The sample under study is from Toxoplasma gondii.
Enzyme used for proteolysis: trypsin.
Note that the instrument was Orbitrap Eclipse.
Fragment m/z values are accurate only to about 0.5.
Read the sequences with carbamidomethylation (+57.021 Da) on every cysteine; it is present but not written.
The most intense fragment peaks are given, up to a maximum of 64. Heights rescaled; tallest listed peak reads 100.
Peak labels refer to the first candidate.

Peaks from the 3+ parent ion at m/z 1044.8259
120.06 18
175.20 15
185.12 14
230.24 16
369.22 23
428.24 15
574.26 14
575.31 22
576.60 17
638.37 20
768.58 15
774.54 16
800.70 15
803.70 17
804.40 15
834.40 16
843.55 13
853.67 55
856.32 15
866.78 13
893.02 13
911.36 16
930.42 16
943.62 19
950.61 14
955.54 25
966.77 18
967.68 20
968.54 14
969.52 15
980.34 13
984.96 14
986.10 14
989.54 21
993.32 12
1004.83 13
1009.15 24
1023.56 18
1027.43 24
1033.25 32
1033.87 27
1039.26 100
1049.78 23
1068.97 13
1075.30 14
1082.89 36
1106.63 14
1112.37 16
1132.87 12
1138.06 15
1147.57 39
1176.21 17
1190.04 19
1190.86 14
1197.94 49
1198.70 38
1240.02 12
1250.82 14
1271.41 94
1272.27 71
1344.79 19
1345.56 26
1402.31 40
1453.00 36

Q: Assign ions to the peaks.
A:
| m/z | ion |
|---|---|
| 120.06 | imm(F) |
| 175.20 | y1 |
| 185.12 | y3^2 |
| 230.24 | b2 |
| 369.22 | y3 |
| 428.24 | b4-17 |
| 574.26 | b5-18 |
| 575.31 | b5-17 |
| 638.37 | y5 |
| 834.40 | y7-18 |
| 843.55 | b14-18^2 |
| 853.67 | y14^2 |
| 911.36 | y15^2 |
| 967.68 | y16^2 |
| 969.52 | b8 |
| 1039.26 | parent-18^3 |
| 1082.89 | y18^2 |
| 1197.94 | y20^2 |
| 1271.41 | y21^2 |
| 1344.79 | y22^2 |

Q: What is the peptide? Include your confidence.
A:
1) QTTNFFTETELDEFYNGENVDRIPPR (prob. 99%)

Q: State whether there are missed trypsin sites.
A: The number of missed sites is 1: after R22.

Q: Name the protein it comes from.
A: Rhoptry neck protein RON3 (RON3, S8EX30), residues 439 to 464 (other genes whose proteins hold it: 1).

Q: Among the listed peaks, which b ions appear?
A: b2 and b8.